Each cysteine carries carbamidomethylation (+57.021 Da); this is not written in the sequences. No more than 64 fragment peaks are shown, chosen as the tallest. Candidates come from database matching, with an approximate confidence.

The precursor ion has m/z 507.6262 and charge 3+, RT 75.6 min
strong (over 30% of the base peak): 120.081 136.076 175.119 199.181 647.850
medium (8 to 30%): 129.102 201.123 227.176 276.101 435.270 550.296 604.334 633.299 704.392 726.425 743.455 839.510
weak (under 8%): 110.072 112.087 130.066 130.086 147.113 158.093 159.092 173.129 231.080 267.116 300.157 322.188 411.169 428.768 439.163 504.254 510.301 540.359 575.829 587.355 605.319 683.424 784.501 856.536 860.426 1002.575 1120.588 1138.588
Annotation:
mz,ion
647.85,y11^2
199.18,a2
175.12,y1
136.08,Y immonium
726.43,y6-NH3
276.10,internal SGM
704.39,y12^2
839.51,y7-NH3
201.12,internal IS
743.46,y6
227.18,b2
604.33,y10^2
510.30,y8^2
1002.58,y8-NH3
112.09,R-NH3 immonium
173.13,internal IS-CO
856.54,y7
158.09,y1-NH3
575.83,y9^2
439.16,internal SGMY
428.77,y7^2
300.16,internal LGE
540.36,y4-NH3
Match: IISGMYLGEILRR (prob. 99%)
Modified residues: none
Monoisotopic mass: 1519.8545 Da
Intensity explained: 76%
Backbone bonds with an ion: 8 of 12
Precursor neutral mass: 1519.857 Da
Residues whose order the peaks leave open: G8-R12
Apparently also in the isolation window: ARFEELNIDLFR [z=3] - y2 322.19, y3 435.27, b4 504.25, y4 550.30, b5 633.30, b7 860.43

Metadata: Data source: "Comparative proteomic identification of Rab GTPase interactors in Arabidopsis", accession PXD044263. Organism(s): Arabidopsis thaliana. Sample conditions: strain: Col-0; material: roots; treatment: naphthyl acetic acid; dose: 5 µM; time: 3 days after treatment (17 days growth); medium: 0.3x Murashige and Skoog, 1% sucrose, liquid; extract: anti-GFP co-immunoprecipitation of crosslinked microsomes. Digestion of the proteins employed trypsin. These spectra were measured on Q Exactive.